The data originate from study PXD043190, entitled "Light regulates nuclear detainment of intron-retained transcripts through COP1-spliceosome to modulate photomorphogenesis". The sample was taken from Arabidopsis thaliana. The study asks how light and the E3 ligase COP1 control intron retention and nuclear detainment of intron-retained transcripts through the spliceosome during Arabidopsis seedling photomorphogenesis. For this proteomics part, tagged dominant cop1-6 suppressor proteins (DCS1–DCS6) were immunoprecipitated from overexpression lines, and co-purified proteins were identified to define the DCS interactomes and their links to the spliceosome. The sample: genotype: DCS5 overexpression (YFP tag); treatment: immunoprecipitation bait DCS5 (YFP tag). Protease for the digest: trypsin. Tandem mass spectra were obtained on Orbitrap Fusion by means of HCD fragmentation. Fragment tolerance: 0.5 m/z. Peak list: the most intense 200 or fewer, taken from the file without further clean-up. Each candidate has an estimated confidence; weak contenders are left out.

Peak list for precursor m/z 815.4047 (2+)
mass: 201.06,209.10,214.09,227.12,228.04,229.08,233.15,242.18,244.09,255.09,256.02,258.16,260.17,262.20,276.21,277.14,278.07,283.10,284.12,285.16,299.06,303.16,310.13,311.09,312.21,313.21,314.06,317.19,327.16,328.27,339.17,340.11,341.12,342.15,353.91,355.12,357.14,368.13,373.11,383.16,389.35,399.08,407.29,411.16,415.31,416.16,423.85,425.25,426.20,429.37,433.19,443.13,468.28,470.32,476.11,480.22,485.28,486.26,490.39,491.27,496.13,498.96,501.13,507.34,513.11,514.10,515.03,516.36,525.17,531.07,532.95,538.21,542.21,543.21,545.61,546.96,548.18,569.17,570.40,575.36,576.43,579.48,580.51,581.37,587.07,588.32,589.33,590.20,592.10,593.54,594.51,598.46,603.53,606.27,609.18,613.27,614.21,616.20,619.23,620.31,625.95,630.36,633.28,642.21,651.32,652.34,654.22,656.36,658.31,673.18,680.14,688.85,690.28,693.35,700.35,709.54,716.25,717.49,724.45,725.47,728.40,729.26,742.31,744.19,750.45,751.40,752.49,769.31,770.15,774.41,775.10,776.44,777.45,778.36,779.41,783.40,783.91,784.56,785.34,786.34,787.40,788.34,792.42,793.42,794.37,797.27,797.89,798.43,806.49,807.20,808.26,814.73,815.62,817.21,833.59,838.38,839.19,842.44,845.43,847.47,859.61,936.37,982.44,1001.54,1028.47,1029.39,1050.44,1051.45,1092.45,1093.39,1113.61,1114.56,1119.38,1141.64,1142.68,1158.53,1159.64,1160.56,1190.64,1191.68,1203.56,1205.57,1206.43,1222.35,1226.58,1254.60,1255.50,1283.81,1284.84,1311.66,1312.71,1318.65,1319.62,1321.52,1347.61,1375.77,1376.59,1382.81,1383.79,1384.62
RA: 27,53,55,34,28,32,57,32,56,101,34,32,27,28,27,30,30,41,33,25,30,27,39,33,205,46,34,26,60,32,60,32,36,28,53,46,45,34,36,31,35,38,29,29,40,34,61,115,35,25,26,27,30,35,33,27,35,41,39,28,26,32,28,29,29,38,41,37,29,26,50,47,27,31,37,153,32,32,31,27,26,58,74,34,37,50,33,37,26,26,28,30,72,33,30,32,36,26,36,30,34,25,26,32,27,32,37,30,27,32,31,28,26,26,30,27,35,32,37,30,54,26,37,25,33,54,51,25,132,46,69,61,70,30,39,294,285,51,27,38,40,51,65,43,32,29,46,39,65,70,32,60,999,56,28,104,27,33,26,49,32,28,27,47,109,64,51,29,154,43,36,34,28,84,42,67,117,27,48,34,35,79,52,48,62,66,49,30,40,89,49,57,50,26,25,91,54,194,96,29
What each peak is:
a2 233.15
y2 255.09
y3 312.21
y4 425.25
y4 M+1 426.20
y5 538.21
b9²⁺ 546.96
y7 724.45
b6-H2O 774.41
b6 792.42
b6 M+1 793.42
precursor-H2O²⁺ 806.49
y8 838.38
y8 M+1 839.19
y10 1050.44
y10 M+1 1051.45
b9 1092.45
b9 M+1 1093.39
b10 1205.57
b10 M+1 1206.43
b11 1318.65
b11 M+1 1319.62
b12 1375.77
b12 M+1 1376.59
Best candidate: M[Oxidation]IYRPDNGEILGVH - secure, 99%
Modified residues: oxidation on M1
Theoretical neutral mass: 1628.7981 Da
Error: -2.0 ppm
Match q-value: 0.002
Specificity: one end was not made by the enzyme
Order not fixed by the main ion series: M1-R4, P5-D6, G8-E9, V13-H14